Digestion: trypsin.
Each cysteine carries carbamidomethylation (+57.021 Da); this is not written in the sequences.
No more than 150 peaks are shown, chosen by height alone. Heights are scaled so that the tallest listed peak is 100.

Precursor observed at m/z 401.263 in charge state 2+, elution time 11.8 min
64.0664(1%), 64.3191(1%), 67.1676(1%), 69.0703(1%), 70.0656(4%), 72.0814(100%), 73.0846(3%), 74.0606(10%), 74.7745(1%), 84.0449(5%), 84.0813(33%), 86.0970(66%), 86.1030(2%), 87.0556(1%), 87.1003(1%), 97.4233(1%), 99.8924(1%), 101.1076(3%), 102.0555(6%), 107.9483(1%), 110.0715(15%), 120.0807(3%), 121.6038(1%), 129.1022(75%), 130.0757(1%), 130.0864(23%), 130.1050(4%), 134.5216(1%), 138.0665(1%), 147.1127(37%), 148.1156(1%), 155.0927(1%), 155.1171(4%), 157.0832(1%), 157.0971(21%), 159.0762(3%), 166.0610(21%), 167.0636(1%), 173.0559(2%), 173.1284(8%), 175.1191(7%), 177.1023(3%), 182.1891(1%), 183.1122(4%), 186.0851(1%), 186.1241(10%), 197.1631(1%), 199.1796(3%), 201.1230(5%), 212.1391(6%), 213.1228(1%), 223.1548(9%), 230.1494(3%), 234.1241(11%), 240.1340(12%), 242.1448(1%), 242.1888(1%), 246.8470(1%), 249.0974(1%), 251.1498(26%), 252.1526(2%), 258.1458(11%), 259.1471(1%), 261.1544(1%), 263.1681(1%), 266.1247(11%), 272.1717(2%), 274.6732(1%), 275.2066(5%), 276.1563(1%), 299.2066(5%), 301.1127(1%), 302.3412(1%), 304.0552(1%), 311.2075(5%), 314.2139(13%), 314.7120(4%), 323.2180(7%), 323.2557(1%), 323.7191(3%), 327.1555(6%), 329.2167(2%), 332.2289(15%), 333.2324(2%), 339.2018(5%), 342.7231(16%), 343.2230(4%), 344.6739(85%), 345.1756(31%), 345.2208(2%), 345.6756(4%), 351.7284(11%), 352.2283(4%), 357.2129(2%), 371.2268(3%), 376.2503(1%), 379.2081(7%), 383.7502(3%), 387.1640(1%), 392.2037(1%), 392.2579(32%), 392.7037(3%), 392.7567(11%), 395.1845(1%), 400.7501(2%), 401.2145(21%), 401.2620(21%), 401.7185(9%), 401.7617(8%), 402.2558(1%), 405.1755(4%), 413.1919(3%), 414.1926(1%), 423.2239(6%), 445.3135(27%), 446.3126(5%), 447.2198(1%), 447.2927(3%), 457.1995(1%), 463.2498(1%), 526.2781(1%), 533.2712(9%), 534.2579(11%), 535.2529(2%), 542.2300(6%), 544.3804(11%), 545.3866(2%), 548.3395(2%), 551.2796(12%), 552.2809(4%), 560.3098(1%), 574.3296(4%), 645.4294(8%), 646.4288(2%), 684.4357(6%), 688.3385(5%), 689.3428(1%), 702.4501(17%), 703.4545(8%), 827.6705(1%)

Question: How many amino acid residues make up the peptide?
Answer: Residue count: 8.

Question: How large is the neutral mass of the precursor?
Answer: 800.511 Da, obtained as 2 × (m/z − 1.00728).

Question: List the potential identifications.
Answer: VGTVIGKK
Probability: 0.99

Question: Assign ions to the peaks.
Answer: [(72.0814, "Imm-V"), (73.0846, "Imm-V isotope"), (74.0606, "Imm-T"), (84.0813, "Imm-K-NH3"), (86.0970, "Imm-L/I"), (87.1003, "Imm-L/I isotope"), (101.1076, "Imm-K"), (129.1022, "a2"), (130.0864, "y1-NH3"), (130.1050, "a2 isotope"), (147.1127, "y1"), (148.1156, "y1 isotope"), (157.0971, "b2"), (159.0762, "int. GT"), (173.1284, "int. TV-CO"), (183.1122, "int. TV-H2O"), (186.1241, "int. GK"), (201.1230, "int. TV"), (230.1494, "a3"), (240.1340, "b3-H2O"), (258.1458, "b3"), (259.1471, "b3 isotope"), (275.2066, "y2"), (299.2066, "int. IGK"), (314.2139, "y6-H2O++"), (323.2180, "y6++"), (323.7191, "y6++ isotope"), (329.2167, "a4"), (332.2289, "y3"), (333.2324, "y3 isotope"), (339.2018, "b4-H2O"), (342.7231, "y7-H2O++"), (343.2230, "y7-H2O++ isotope"), (351.7284, "y7++"), (352.2283, "y7++ isotope"), (357.2129, "b4"), (371.2268, "int. GTVI"), (392.2579, "precursor-H2O++"), (392.7567, "precursor-H2O++ isotope"), (401.2620, "precursor++"), (401.7617, "precursor++ isotope"), (445.3135, "y4"), (446.3126, "y4 isotope"), (544.3804, "y5"), (545.3866, "y5 isotope"), (645.4294, "y6"), (646.4288, "y6 isotope"), (684.4357, "y7-H2O"), (702.4501, "y7"), (703.4545, "y7 isotope")]

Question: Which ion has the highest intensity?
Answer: m/z 72.0814 is due to Imm-V, that is, the immonium ion of valine.

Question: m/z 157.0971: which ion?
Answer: The annotation at m/z 157.0971 is b2, which stands for the first 2 residues (VG), charge 1+.